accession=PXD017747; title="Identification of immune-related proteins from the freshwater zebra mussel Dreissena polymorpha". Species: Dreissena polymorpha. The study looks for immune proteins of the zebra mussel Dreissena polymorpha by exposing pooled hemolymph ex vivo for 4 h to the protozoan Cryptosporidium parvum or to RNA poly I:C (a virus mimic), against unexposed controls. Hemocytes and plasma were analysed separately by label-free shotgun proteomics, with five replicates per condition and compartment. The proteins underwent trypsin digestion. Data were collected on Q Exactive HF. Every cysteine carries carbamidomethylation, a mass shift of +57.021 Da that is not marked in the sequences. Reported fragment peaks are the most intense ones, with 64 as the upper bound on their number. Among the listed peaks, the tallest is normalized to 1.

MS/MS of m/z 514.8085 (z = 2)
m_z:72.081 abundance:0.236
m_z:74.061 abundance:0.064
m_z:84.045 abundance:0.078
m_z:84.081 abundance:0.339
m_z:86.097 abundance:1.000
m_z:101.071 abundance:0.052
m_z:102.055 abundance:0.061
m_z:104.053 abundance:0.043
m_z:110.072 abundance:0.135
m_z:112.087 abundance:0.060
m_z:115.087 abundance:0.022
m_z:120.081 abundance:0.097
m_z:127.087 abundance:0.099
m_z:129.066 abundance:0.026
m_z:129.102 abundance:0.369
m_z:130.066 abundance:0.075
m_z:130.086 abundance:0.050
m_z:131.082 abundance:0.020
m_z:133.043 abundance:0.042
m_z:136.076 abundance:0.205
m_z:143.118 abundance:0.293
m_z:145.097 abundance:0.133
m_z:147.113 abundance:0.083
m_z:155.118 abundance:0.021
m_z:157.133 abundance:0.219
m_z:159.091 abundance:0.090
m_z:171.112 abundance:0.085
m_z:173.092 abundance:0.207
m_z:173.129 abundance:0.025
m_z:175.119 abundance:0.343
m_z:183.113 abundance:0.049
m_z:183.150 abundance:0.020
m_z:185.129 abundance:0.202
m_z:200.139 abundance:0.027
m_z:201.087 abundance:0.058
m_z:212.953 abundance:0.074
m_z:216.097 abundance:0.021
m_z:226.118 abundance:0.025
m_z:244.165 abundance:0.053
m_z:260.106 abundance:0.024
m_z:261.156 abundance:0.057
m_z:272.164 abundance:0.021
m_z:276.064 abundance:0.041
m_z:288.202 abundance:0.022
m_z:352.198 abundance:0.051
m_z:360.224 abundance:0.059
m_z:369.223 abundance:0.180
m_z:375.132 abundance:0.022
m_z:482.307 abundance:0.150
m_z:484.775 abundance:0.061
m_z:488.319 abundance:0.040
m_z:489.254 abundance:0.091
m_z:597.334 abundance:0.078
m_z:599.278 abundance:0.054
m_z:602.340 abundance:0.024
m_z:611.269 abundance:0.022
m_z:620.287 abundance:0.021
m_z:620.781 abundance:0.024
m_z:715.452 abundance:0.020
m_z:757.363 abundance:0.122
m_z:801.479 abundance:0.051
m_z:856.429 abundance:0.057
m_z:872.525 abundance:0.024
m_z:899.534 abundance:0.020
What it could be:
* [+43.0058]-LAEALKVNK, 50%
* LAEALK[+43.0058]VNK, 5%
Too few site-determining ions to place the modification firmly.
Fragment assignments under the best match: 72.081 [Imm-V], 84.045 [Imm-E-H2O], 84.081 [Imm-K-NH3], 86.097 [Imm-L/I], 102.055 [Imm-E], 129.102 [a1], 130.086 [y1-NH3], 147.113 [y1], 200.139 [a2], 261.156 [y2], 360.224 [y3], 488.319 [y4], 801.479 [y7], 872.525 [y8]